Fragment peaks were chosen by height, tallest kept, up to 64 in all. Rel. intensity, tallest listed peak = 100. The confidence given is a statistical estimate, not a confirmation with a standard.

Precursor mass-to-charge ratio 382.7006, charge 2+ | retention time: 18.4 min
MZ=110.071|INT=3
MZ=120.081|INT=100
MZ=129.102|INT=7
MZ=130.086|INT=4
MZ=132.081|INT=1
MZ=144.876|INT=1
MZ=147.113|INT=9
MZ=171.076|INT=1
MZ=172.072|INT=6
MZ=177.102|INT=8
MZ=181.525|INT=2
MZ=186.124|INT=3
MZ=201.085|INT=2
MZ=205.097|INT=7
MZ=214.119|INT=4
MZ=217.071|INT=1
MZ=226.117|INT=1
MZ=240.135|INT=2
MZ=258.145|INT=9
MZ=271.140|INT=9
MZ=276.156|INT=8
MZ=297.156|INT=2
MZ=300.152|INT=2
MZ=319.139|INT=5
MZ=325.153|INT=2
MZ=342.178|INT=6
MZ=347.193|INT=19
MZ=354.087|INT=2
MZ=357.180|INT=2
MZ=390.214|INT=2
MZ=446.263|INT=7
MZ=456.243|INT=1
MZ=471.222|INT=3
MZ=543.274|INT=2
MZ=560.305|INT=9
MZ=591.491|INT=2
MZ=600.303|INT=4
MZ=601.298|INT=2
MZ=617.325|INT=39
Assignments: y1 (147.113) | y2 (276.156) | y3 (347.193) | y4 (446.263) | y5 (560.305) | y6 (617.325) | b2 (205.097) | b3 (319.139) | y1-H2O (129.102) | y1-NH3 (130.086) | y2-H2O (258.145) | y5-NH3 (543.274) | y6-NH3 (600.303) | a2 (177.102) | internal-GN (172.072) | internal-NV-CO (186.124) | internal-AE (201.085) | internal-NV (214.119) | internal-GNV (271.140) | internal-GNVA (342.178) | imm F (120.081)
First choice: FGNVAEK
Probability: 0.99
Mods: none
Elemental formula: C34H53N9O11
Calculated mass: 763.3865 Da
Error: +0.3 ppm
Intensity explained: 89%
Bonds covered: 6 of 6
Measured neutral mass: 763.387 Da
Order taken from the database: none

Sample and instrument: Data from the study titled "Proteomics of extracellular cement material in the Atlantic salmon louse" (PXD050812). The sample derives from Lepeophtheirus salmonis. Experimental condition: material: cement (egg string material); time: adult female; extract: SDS-PAGE gel band at 100 kDa. Enzyme: trypsin. MS instrument: Orbitrap Eclipse | fragmentation: HCD.